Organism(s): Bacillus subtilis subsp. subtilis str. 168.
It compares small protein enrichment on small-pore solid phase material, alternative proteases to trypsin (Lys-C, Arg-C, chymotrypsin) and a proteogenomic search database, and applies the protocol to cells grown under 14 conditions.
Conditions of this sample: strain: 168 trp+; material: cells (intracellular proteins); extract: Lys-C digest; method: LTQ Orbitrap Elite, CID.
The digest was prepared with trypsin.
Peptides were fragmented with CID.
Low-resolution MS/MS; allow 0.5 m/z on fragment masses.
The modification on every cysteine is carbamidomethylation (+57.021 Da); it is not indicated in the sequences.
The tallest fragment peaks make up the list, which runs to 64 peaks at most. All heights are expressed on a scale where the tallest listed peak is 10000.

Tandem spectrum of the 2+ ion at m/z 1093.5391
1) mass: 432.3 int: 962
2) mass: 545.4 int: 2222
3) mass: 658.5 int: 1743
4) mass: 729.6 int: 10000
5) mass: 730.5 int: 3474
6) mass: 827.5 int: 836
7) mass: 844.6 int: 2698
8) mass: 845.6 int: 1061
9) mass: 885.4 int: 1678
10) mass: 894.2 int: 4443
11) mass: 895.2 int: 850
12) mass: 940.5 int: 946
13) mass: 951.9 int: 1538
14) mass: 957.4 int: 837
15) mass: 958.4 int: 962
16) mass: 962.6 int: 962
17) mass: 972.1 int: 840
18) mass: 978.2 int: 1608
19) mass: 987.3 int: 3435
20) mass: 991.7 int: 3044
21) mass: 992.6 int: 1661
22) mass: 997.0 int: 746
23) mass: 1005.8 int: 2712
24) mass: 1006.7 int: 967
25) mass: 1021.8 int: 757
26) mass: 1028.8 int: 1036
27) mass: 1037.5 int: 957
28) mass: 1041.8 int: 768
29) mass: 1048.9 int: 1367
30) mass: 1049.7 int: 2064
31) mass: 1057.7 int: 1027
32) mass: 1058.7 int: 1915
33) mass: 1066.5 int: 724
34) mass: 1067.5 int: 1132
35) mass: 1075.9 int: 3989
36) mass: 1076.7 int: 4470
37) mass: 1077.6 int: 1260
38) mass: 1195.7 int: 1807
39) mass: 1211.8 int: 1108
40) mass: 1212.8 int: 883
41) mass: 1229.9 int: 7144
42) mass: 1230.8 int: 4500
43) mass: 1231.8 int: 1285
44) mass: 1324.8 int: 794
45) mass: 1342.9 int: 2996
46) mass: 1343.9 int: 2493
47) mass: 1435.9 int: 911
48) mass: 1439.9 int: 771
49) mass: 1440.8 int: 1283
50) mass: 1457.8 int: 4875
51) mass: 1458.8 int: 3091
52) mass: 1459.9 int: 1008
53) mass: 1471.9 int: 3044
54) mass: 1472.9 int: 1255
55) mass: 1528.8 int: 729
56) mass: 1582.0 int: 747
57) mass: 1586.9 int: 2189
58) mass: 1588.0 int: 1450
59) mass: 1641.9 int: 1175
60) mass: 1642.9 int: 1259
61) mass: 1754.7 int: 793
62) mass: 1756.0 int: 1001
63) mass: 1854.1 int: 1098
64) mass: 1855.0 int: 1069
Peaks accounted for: 432.3 is y(4)+ | 545.4 is y(5)+ | 658.5 is y(6)+ | 729.6 is y(7)+ | 844.6 is y(8)+ | 991.7 is y(9)+ | 1229.9 is y(11)+ | 1342.9 is y(12)+ | 1471.9 is y(13)+ | 1586.9 is y(14)+ | 894.2 is y(16)++ | 987.3 is y(18)++ | 1195.7 is b(11)+ | 1457.8 is b(13)+ | 1528.8 is b(14)+ | 1641.9 is b(15)+ | 1854.1 is b(17)+ | 1005.8 is b(18)++ | 1211.8 is y(11)-H2O+ | 978.2 is y(18)-H2O++ | 940.5 is b(9)-NH3+ | 1439.9 is b(13)-H2O+ | 1440.8 is b(13)-NH3+ | 1066.5 is a(10)+ | 827.5 is b(8)-NH3+ or y(8)-NH3+ | 730.5 is y(7)+ 13C | 845.6 is y(8)+ 13C | 992.6 is y(9)+ 13C | 1212.8 is y(11)-H2O+ 13C | 1230.8 is y(11)+ 13C | 1343.9 is y(12)+ 13C | 1458.8 is b(13)+ 13C | 1472.9 is y(13)+ 13C | 1588.0 is y(14)+ 13C | 1642.9 is b(15)+ 13C | 1855.0 is b(17)+ 13C
Top hit: NVADAEDELHTFDALLVRSA 99%
Elemental formula: C94H148N26O34 | Precursor error: -0.7 ppm | Bond coverage: 14 of 19 | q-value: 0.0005 | Organism: Bacillus subtilis | Observed mass: 2185.064 Da | Termini: one end was not made by the enzyme